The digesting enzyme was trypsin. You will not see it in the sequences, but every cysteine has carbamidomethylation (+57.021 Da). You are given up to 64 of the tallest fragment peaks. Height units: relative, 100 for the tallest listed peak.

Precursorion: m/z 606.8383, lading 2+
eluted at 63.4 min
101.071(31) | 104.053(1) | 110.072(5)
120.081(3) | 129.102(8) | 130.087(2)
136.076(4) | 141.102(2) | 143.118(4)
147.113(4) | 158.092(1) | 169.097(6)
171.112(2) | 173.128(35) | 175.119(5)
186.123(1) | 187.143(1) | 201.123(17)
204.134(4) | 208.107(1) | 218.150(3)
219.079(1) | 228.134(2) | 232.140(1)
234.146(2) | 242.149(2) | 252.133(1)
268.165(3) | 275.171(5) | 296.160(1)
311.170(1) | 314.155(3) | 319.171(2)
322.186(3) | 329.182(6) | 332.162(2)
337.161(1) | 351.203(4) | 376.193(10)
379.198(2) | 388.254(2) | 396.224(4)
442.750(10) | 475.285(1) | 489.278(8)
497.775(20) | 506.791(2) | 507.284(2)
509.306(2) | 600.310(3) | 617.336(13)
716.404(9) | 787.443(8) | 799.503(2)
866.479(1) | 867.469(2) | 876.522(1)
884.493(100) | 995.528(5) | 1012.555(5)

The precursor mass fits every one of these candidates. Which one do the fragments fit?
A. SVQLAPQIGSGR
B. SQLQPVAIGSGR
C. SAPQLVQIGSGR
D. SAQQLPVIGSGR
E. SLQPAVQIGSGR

E; SLQPAVQIGSGR. Match counts for b and y ions: 6 for A, 8 for B, 7 for C, 5 for D and 13 for E.

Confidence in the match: very strong
Marked peaks: 175.119 y1; 232.140 y2; 319.171 y3; 376.193 y4; 489.278 y5; 617.336 y6; 716.404 y7; 787.443 y8; 884.493 y9; 442.750 y9^2; 1012.555 y10; 201.123 b2; 329.182 b3; 158.092 y1-NH3; 600.310 y6-NH3; 866.479 y9-H2O; 867.469 y9-NH3; 995.528 y10-NH3; 497.775 y10-H2O^2; 311.170 b3-H2O; 173.128 a2; 141.102 int. PA-CO; 143.118 int. AV-CO; 169.097 int. PA; 171.112 int. AV; 228.134 int. VQ; 242.149 int. LQ; 268.165 int. PAV; 396.224 int. QPAV; 509.306 int. PAVQI; 101.071 immonium Q